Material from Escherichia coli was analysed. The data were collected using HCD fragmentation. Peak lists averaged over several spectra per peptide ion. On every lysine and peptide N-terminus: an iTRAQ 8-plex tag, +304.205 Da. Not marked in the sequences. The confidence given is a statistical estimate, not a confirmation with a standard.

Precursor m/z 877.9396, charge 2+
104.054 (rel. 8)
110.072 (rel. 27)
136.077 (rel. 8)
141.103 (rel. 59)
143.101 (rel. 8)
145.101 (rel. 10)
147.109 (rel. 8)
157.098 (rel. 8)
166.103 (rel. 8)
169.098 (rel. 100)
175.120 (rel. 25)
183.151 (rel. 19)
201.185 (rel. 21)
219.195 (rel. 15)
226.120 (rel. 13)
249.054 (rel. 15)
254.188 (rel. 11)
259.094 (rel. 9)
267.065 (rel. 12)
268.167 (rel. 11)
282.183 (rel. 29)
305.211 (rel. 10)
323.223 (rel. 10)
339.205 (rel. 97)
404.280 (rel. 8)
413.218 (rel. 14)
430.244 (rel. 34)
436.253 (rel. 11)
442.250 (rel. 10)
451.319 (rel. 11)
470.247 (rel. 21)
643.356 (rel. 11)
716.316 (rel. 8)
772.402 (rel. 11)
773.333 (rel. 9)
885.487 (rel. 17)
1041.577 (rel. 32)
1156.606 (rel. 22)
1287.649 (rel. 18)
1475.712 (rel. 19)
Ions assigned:
  175.120 y1 +R
  430.244 y4 +PSA
  643.356 y6 +NV
  772.402 y7 +E
  885.487 y8 +L
  1041.577 y10 +GV
  1156.606 y11 +D
  413.218 y4-NH3
  104.054 Imm-M
  305.211 tag ion
Top hit: M[Oxidation]M[Oxidation]DGVLENVPSAR - 99%
PTMs: oxidation on M1 and oxidation on M2
Calculated monoisotopic mass: 1753.8646 Da
Backbone bonds with an ion: 7 of 12
Protein match: Uracil phosphoribosyltransferase (upp, P0A8F0)
Protein positions: 83-95
Order not shown by the fragments: M1-M2, G4-V5, N8-V9, P10-A12